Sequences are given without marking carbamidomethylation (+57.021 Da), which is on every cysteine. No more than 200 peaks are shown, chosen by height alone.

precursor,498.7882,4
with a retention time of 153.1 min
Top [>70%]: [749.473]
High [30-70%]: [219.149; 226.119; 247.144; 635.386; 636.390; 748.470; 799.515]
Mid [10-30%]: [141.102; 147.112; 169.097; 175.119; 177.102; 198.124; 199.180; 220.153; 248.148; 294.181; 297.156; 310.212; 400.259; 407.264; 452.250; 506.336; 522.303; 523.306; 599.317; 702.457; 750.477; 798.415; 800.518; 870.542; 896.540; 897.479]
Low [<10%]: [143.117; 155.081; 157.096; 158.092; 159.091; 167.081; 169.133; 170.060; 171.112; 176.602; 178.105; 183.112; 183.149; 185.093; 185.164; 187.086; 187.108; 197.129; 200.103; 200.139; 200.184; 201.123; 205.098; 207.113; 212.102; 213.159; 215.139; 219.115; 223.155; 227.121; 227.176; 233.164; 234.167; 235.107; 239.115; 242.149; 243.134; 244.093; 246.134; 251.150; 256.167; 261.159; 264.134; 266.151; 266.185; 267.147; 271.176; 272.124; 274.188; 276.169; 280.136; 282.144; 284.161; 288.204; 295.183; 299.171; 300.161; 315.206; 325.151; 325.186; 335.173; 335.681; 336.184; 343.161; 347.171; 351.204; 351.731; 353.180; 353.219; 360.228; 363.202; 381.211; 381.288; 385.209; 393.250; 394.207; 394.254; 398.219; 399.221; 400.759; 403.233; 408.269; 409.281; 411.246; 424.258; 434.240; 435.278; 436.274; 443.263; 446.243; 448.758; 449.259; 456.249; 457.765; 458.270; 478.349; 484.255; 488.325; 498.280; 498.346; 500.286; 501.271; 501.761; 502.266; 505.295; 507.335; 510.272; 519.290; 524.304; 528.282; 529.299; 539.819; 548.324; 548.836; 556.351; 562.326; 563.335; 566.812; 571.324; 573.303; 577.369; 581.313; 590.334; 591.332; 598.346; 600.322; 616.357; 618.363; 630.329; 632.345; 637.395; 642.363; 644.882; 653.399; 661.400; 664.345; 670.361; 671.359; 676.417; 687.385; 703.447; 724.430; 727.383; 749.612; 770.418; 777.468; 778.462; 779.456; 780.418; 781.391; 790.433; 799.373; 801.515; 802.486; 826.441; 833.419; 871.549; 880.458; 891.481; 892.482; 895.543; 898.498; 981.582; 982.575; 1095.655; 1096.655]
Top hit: APPSVFAQVPQAPPVLVFK 99%
Mods: none | Explained intensity: 35% | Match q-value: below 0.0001 | Protein: Aspartate aminotransferase, cytoplasmic (Got1, P05201) | Species: Mus musculus | Precursor neutral mass: 1991.124 Da | Residues the ladder does not order: A1-P2, P10-Q11, P14-V15
Fragment annotation: 141.10 is a2 | 147.11 is y1 | 169.10 is b2 | 197.13 is y3(2+) | 264.13 is internal PPS-H2O | 266.15 is b3 | 276.17 is y2-H2O | 282.14 is internal PPS | 284.16 is internal PSV | 294.18 is y2 | 295.18 is y2 isotope | 297.16 is internal PQA | 299.17 is internal AQV | 310.21 is internal PVL | 325.19 is a4 | 335.17 is b4-H2O | 347.17 is internal FAQ | 351.73 is y6(2+) | 353.18 is b4 | 381.21 is internal PPSV | 393.25 is y3 | 394.21 is internal PQAP | 394.25 is y3 isotope | 400.26 is y7(2+) | 400.76 is y7(2+) isotope | 407.26 is internal PPVL | 408.27 is internal PPVL isotope | 409.28 is internal PVLV | 424.26 is a5 | 434.24 is b5-H2O | 446.24 is internal VFAQ | 452.25 is b5 | 488.33 is y4-H2O | 502.27 is internal PSVFA | 506.34 is y4 | 507.34 is y4 isotope | 528.28 is internal PPSVF | 539.82 is y10-NH3(2+) | 548.32 is y10(2+) | 556.35 is internal PVLVF | 571.32 is a6 | 581.31 is b6-H2O | 590.33 is internal PQAPPV | 591.33 is internal PQAPPV isotope | 599.32 is b6 | 600.32 is b6 isotope | 642.36 is a7 | 653.40 is internal PPVLVF | 670.36 is b7 | 671.36 is b7 isotope | 702.46 is y6 | 770.42 is a8 | 781.39 is b8-NH3 | 798.42 is b8 | 799.52 is y7 | 800.52 is y7 isotope | 801.52 is y7 2nd isotope | 870.54 is y8 | 871.55 is y8 isotope | 880.46 is b9-NH3 | 897.48 is b9 | 981.58 is y9-NH3 | 1095.66 is y10 | 1096.66 is y10 isotope
Further peaks fit a co-eluting peptide: VFLLSFIR, charge 2, m/z 497.81; its peaks: 175.12 is y1 | 247.14 is b2 | 288.20 is y2 | 360.23 is b3 | 522.30 is y4 | 635.39 is y5 | 748.47 is y6 | 895.54 is y7

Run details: Organism: Mus musculus. Protease used: trypsin. Peptides were fragmented with HCD and the spectra were recorded on Q Exactive Plus.